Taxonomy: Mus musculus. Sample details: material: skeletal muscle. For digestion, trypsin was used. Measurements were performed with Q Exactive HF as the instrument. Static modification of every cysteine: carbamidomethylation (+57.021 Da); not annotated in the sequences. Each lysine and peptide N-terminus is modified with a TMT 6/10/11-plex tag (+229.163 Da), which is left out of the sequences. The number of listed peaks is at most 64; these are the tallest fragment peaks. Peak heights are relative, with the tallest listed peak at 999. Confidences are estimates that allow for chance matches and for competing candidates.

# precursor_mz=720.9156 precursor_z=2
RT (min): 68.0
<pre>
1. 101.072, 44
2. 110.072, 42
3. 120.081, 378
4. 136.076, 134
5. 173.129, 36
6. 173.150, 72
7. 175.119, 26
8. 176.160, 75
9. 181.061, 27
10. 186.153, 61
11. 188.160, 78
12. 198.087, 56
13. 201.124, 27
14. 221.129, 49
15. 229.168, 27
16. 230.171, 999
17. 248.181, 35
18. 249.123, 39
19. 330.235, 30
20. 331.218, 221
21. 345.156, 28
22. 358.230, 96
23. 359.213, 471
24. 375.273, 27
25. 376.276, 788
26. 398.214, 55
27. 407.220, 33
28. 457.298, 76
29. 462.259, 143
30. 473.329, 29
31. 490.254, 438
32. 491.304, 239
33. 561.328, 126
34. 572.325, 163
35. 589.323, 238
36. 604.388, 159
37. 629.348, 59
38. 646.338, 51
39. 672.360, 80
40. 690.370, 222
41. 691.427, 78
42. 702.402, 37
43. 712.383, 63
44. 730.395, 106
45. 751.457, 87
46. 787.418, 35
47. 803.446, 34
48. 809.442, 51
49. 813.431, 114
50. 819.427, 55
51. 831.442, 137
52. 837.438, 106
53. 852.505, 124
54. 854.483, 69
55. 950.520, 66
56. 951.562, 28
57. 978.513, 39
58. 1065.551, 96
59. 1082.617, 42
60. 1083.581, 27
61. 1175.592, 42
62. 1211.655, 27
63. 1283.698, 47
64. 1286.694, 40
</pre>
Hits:
1. EMVTFLDK (99%)
Modified residues: only the fixed ones
Mass error: +4.6 ppm
Matched intensity: 70%
From protein: Bifunctional epoxide hydrolase 2 (Ephx2, P34914)
Position in protein: 314-321
Organism: Mus musculus
Neutral mass: 1439.817 Da
Order taken from the database: none
Fragment assignments:
  120.081 F immonium
  173.129 int(VT-CO)
  201.124 int(VT)
  221.129 int(TF-CO)
  230.171 tag ion
  249.123 int(TF)
  331.218 a1
  359.213 b1
  376.276 y1
  462.259 a2
  490.254 b2
  491.304 y2
  561.328 a3
  589.323 b3
  604.388 y3
  672.360 b4-H2O
  690.370 b4
  751.457 y4
  809.442 a5
  819.427 b5-H2O
  837.438 b5
  852.505 y5
  950.520 b6
  1065.551 b7
  1082.617 y7